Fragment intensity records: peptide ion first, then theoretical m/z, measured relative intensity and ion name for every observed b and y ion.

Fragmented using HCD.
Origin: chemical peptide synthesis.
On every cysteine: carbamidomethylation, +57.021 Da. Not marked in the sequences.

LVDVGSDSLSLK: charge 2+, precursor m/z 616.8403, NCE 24
-----
147.113  2 = y1
213.160  58 = b2
260.197  2 = y2
328.187  53 = b3
347.229  5 = y3
427.255  13 = b4
453.251  1 = y9++
460.313  1 = y4
484.277  3 = b5
510.764  3 = y10++
547.345  3 = y5
560.298  3 = y11++
571.309  1 = b6
662.372  4 = y6
686.336  1 = b7
749.404  12 = y7
773.368  1 = b8
806.425  74 = y8
886.452  1 = b9
905.494  19 = y9
973.484  1 = b10
1020.521  100 = y10
1086.568  1 = b11
1119.589  5 = y11
-----

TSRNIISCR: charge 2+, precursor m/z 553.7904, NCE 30
-----
175.119  100 = y1
230.119  41 = b4++
345.188  17 = b3
422.182  48 = y3
459.231  12 = b4
459.751  11 = y7++
535.266  74 = y4
648.350  18 = y5
685.399  57 = b6
762.393  75 = y6
932.462  16 = b8
-----

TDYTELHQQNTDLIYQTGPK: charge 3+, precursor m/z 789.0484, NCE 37
-----
147.113  36 = y1
217.082  93 = b2
244.166  56 = y2
301.187  60 = y3
380.145  18 = b3
402.235  79 = y4
530.293  26 = y5
693.357  100 = y6
806.441  47 = y7
860.378  13 = b7
919.525  24 = y8
1034.552  14 = y9
1135.599  10 = y10
1230.539  12 = b10
-----

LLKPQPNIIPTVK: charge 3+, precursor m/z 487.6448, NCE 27
-----
147.113  8 = y1
222.644  6 = y4++
227.175  19 = b2
246.181  8 = y2
279.186  3 = y5++
290.694  2 = b5++
339.221  4 = b6++
347.229  4 = y3
355.270  2 = b3
396.242  17 = b7++
441.276  30 = y8++
444.282  94 = y4
452.784  10 = b8++
509.326  1 = b9++
553.832  30 = y10++
557.366  34 = y5
580.382  26 = b5
617.880  100 = y11++
670.450  22 = y6
674.422  43 = y12++
677.434  1 = b6
784.493  11 = y7
791.477  23 = b7
881.545  25 = y8
904.561  16 = b8
1009.604  1 = y9
1017.646  2 = b9
1106.657  9 = y10
-----

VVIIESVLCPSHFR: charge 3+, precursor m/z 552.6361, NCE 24
-----
175.119  1 = y1
199.144  44 = b2
230.127  1 = y3++
273.643  1 = y4++
312.228  14 = b3
322.169  2 = y5++
322.187  2 = y2
402.185  4 = y6++
425.312  2 = b4
458.727  5 = y7++
508.261  3 = y8++
546.278  1 = y4
551.777  19 = y9++
554.355  1 = b5
616.298  42 = y10++
641.387  1 = b6
643.331  24 = y5
672.840  51 = y11++
729.382  100 = y12++
740.455  1 = b7
778.916  8 = y13++
803.362  15 = y6
853.539  1 = b8
916.446  12 = y7
1015.514  2 = y8
1102.546  4 = y9
1231.589  4 = y10
-----

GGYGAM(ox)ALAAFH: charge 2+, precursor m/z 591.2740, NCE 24
-----
115.050  2 = b2
156.077  38 = y1
278.114  21 = b3
303.145  24 = y2
335.135  23 = b4
374.182  43 = y3
388.692  19 = y7++
406.172  28 = b5
424.210  11 = y8++
445.219  63 = y4
452.721  24 = y9++
534.253  100 = y10++
553.208  15 = b6
558.303  39 = y5
562.763  9 = y11++
624.245  13 = b7
629.341  62 = y6
737.329  15 = b8
776.376  64 = y7
808.366  13 = b9
847.413  31 = y8
879.403  5 = b10
904.435  69 = y9
1026.471  5 = b11
1067.498  2 = y10
-----

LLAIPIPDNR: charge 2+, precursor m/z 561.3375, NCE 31
-----
175.119  1 = y1
227.175  43 = b2
289.162  17 = y2
298.213  70 = b3
307.666  1 = y5++
356.193  5 = y6++
404.189  1 = y3
411.297  3 = b4
412.735  2 = y7++
501.242  13 = y4
508.349  1 = b5
614.326  2 = y5
621.433  1 = b6
711.378  100 = y6
824.462  4 = y7
895.500  12 = y8
1008.584  1 = y9
-----